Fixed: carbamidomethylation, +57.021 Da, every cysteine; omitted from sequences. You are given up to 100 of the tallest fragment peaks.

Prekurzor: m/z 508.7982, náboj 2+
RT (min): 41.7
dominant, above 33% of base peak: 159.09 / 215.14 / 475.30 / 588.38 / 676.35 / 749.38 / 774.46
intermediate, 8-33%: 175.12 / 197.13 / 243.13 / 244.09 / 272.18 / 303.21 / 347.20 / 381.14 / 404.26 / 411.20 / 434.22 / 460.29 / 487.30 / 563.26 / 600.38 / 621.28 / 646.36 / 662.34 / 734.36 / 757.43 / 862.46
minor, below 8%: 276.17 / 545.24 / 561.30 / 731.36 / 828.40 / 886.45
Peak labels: y2 303.21; y3 404.26; y4 475.30; y5 588.38; y6 774.46; b2 243.13; y6-NH3 757.43; b3-H2O 411.20; a2 215.14; imm(W) 159.09
Best hit: EIWLATRK - 99%
Mods: none; Chemical formula: C47H77N13O12; Backbone bonds with an ion: 5 of 7; From protein: Cystein proteinase inhibitor protein salarin (salarin, Q70SU8); Location: 296-303; Species: Salmo salar
Likely also present: VQGETFLSTEERK (3+, m/z 508.60): y4 561.30; y5 662.34; y6 749.38; y7 862.46

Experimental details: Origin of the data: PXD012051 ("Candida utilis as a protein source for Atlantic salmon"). The sample comes from Salmo salar. Sample details: material: blood plasma. Enzymatic digestion was performed using trypsin. The instrument was Q Exactive.